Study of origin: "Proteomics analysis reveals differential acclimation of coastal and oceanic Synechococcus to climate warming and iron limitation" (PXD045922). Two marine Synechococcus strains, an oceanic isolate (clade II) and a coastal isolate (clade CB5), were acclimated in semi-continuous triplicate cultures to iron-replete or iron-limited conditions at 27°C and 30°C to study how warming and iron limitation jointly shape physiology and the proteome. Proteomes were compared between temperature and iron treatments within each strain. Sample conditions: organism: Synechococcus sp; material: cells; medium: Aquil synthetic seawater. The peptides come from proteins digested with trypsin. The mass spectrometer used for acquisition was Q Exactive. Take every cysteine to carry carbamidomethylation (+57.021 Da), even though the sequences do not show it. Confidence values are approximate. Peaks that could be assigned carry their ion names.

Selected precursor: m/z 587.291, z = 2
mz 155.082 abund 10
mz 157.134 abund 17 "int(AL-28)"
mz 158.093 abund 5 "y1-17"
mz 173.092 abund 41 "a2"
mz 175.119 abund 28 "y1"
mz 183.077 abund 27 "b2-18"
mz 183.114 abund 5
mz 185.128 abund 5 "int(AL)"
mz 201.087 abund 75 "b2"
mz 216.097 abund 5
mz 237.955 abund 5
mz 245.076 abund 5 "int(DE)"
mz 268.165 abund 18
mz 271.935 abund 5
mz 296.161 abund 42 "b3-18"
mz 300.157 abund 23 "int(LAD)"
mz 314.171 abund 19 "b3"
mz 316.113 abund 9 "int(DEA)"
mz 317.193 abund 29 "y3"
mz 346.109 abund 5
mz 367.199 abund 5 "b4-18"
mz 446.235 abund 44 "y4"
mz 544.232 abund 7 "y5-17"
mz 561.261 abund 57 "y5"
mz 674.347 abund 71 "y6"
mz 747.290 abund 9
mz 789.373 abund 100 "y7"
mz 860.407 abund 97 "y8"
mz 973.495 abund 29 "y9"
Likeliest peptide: EALADLDEAAR
Match confidence: very high, 99%
Modifications: none
Molecular formula: C48H80N14O20
Explained intensity: 92%
Neutral mass: 1172.567 Da
Residues whose order the peaks leave open: E1-A2